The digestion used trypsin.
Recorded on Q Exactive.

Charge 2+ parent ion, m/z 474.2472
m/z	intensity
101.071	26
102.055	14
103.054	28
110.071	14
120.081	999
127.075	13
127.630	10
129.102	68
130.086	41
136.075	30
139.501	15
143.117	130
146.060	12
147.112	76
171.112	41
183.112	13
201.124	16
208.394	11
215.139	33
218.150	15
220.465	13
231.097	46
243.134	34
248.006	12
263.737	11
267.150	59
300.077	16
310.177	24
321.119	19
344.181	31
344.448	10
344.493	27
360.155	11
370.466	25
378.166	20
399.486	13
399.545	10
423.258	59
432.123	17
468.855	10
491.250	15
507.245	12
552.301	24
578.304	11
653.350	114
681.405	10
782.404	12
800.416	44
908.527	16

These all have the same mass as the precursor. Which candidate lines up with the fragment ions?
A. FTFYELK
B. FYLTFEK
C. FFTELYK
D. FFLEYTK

It's C: FFTELYK.

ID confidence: very high, 99%
Peak assignments:
ion	m/z
y1	147.112
y2	310.177
y3	423.258
y4	552.301
y5	653.350
y6	800.416
y1-H2O	129.102
y1-NH3	130.086
y6-H2O	782.404
a2	267.150
internal EL-CO	215.139
internal TE	231.097
internal EL	243.134
internal TEL	344.181
internal FTE-H2O	360.155
internal FTE	378.166
internal FTEL	491.250
internal TELY	507.245
imm(E)	102.055
imm(F)	120.081
imm(Y)	136.075